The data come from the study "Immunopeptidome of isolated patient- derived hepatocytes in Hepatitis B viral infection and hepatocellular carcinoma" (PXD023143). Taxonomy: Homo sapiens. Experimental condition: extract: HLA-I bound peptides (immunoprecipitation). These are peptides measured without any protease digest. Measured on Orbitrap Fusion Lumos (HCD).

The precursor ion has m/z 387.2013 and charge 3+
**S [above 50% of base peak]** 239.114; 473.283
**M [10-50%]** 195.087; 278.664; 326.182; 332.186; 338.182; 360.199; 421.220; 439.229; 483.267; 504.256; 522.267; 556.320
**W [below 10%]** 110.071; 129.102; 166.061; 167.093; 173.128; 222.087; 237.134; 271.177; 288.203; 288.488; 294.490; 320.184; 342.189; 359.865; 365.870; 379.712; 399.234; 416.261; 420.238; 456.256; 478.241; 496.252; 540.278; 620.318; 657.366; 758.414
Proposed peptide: THVTTM(ox)GQRL, probability 99%
Modifications: oxidation on M6
Elemental formula: C47H82N16O16S
Monoisotopic mass: 1158.5815 Da
Bond coverage: 7 of 9
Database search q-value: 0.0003
From protein: Large neutral amino acids transporter small subunit 3 (SLC43A1, O75387)
Protein positions: 252-261
Observed mass: 1158.582 Da
Residues whose order the peaks leave open: T1-H2, R9-L10
Identified fragments:
288.203	y2
416.261	y3
473.283	y4
620.318	y5
239.114	b2
338.182	b3
439.229	b4
540.278	b5
271.177	y2-NH3
399.234	y3-NH3
456.256	y4-NH3
556.320	y5-CH4SO
657.366	y6-CH4SO
758.414	y7-CH4SO
421.220	b4-H2O
522.267	b5-H2O
365.870	parent-CH4SO³⁺
237.134	HV internal
342.189	GQR internal
110.071	H immonium